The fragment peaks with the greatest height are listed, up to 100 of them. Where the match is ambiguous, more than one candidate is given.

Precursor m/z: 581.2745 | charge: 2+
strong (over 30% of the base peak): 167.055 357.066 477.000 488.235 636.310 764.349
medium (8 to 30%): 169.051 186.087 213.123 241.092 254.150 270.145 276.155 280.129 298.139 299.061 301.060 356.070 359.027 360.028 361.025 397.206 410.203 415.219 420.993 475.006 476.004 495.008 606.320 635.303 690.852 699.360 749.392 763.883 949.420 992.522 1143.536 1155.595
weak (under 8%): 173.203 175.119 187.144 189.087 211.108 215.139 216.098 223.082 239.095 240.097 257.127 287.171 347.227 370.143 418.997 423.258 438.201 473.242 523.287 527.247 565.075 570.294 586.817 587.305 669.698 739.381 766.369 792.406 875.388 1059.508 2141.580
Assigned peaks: b2+ 213.123 | b3+ 270.145 | y2+ 276.155 | y4+ 488.235 | b5+ 527.247 | y5+ 635.303 | y6+ 764.349 | y8+ 949.420
Suggested sequence: [+27.9949]-IAGQEFPDEK (probable)
Molecular formula: C51H76N12O19
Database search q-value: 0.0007
Protein match: Uncharacterized lipoprotein YddW, UPF0748 family (SAMN05444388_102369, A0A1M5J3A6)
Residues: 198-207
Protein's organism: Flavobacterium johnsoniae
Residues whose order the peaks leave open: I1-A2, P7-D8, E9-K10

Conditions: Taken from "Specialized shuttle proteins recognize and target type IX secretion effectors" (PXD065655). Sampled organism(s): Flavobacterium johnsoniae. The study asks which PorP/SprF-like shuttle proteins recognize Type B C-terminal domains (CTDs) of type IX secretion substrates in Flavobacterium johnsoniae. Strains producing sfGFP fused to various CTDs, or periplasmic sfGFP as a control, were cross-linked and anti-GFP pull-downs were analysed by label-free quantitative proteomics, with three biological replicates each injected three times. Conditions of this sample: strain: CJ1827 (streptomycin-resistant derivative of ATCC 17061); material: cell lysate; medium: Casitone Yeast Extract (CYE); extract: anti-GFP co-immunoprecipitation after DSSO cross-linking. The protease here was trypsin. The mass spectrometer was Q Exactive Plus. Multiply charged fragments may be listed at their singly charged m/z, since the data were charge-deconvoluted.